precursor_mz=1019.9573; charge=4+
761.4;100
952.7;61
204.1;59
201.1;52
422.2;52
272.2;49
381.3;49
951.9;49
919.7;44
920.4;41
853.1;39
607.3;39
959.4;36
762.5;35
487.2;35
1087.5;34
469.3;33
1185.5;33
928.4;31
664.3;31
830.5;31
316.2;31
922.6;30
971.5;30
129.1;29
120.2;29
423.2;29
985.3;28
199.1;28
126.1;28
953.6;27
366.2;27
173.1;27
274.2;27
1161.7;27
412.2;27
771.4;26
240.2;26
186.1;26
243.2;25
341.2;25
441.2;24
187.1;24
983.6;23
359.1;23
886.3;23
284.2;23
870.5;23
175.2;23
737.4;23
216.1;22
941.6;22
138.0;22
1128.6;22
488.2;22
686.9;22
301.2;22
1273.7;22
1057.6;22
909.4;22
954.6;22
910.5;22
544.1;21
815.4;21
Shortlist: no peptide assigned

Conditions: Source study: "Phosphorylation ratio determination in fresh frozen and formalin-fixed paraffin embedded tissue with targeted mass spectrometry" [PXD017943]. Sampled organism(s): Homo sapiens. The sample: material: fresh frozen brain tissue; clinical group: normal brain. The data come from Orbitrap Fusion Lumos. Fragment tolerance: 0.5 m/z.